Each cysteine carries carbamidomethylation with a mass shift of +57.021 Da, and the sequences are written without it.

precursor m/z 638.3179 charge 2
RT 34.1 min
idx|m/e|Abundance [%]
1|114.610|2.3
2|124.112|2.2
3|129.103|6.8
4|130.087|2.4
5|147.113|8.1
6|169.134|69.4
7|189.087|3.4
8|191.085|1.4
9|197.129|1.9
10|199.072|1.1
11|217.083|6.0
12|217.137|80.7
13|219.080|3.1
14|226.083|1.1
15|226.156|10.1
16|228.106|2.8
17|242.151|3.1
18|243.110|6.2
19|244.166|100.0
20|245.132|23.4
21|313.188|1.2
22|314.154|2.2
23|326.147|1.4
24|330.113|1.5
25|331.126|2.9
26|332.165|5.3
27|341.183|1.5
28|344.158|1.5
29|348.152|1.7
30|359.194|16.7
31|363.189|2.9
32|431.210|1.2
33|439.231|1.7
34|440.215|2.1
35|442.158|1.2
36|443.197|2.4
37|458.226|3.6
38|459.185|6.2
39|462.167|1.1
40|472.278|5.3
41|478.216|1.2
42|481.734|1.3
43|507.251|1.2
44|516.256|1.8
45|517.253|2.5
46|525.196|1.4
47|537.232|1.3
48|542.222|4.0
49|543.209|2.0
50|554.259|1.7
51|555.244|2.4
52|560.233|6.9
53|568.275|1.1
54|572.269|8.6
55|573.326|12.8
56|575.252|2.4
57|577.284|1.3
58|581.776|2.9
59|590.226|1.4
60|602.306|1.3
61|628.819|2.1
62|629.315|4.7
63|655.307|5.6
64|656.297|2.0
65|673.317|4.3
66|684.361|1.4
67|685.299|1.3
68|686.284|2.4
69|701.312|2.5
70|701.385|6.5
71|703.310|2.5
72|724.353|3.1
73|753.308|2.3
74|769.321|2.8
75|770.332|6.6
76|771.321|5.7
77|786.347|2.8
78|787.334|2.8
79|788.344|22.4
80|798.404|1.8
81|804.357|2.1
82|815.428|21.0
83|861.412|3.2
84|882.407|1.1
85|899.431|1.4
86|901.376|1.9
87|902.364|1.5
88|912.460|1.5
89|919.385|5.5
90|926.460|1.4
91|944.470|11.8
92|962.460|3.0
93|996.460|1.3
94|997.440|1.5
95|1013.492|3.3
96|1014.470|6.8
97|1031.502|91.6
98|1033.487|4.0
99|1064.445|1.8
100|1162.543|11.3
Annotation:
- 147.113: y1 +K
- 244.166: y2 +P
- 359.194: y3 +D
- 472.278: y4 +I
- 573.326: y5 +T
- 701.385: y6 +Q
- 815.428: y7 +N
- 944.470: y8 +E
- 1031.502: y9 +S
- 516.256: y9++
- 1162.543: y10 +M
- 581.776: y10++
- 245.132: b2 +LM
- 332.165: b3 +S
- 575.252: b5 +EN
- 703.310: b6 +Q
- 804.357: b7 +T
- 129.103: y1-H2O
- 130.087: y1-NH3
- 226.156: y2-H2O
- 341.183: y3-H2O
- 684.361: y6-NH3
- 798.404: y7-NH3
- 926.460: y8-H2O
- 1013.492: y9-H2O
- 507.251: y9-H2O++
- 314.154: b3-H2O
- 443.197: b4-H2O
- 685.299: b6-H2O
- 686.284: b6-NH3
- 786.347: b7-H2O
- 787.334: b7-NH3
- 899.431: b8-H2O
- 217.137: a2
- 629.315: precursor-H2O++
- 189.087: internal-SE-CO
- 191.085: internal-MS-CO
- 199.072: internal-SE-H2O
- 217.083: internal-SE
- 219.080: internal-MS
- 243.110: internal-NQ
- 326.147: internal-NQT-H2O
- 331.126: internal-SEN
- 344.158: internal-NQT
- 458.226: internal-QTID
- 459.185: internal-SENQ
- 462.167: internal-MSEN
Likeliest peptide: LMSENQTIDPK, 0.99
Modifications: none | Chemical formula: C53H90N14O20S | Mass error: +2.8 ppm | Share of listed intensity explained: 68% | Bonds covered: 10 of 10 | Organism: Cricetulus griseus | Observed mass: 1274.621 Da | Order not shown by the fragments: none

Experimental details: Organism: Cricetulus griseus. Recorded for this sample: strain: CHO-K1GS (non-antibody producing); material: cell pellet; medium: CD FortiCHO with 4 mM L-glutamine; treatment: cycloheximide before harvest; dose: 100 µg/ml for 5 min; time: 96 h (exponential phase). Digestion was done with trypsin. Precursors were fragmented using HCD; instrument: Orbitrap Eclipse.